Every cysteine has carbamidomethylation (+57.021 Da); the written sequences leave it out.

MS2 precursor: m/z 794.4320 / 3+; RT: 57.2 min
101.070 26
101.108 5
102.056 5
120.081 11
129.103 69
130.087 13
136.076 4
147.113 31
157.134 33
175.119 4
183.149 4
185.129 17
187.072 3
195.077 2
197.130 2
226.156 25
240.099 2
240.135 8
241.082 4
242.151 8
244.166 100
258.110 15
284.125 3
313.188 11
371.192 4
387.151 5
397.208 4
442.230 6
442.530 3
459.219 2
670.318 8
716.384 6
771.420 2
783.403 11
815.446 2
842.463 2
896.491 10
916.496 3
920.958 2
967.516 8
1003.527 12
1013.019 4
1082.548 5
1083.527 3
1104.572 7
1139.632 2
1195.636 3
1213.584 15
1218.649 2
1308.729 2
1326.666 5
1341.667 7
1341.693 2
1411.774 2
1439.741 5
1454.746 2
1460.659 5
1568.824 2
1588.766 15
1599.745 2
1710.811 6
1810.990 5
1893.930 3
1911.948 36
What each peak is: y1 (147.113), y2 (244.166), y10 (1139.632), b2 (185.129), b3 (313.188), b4 (442.230), b17 (1911.948), b18 2+ (1013.019), y1-H2O (129.103), y1-NH3 (130.087), y2-H2O (226.156), b12-NH3 (1326.666), b17-H2O (1893.930), a2 (157.134), internal DA (187.072), internal QE-H2O (240.099), internal LQ (242.151), internal QE (258.110), internal PAD (284.125), internal LQE (371.192), internal QEE (387.151), internal PADL (397.208), Q immonium (101.070), K immonium (101.108), E immonium (102.056)
Ranking: {"ALQEEKMDALITERPADLLPK": "very likely"}
Modifications: none
Formula: C104H177N27O34S
Calculated mass: 2380.2672 Da
Precursor mass error: +2.9 ppm
Matched intensity: 68%
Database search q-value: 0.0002
Source protein: Oxaloacetate decarboxylase alpha chain (oadA, A0A0B7GW12)
Protein positions: 387-407
Observed mass: 2380.274 Da
Order not shown by the fragments: A1-L2, E5-I11, T12-D17

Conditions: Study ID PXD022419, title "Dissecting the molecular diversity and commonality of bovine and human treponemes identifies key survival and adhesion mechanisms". Recorded for this sample: material: cell pellet. Protein digestion was performed with trypsin. MS/MS acquired on Q Exactive.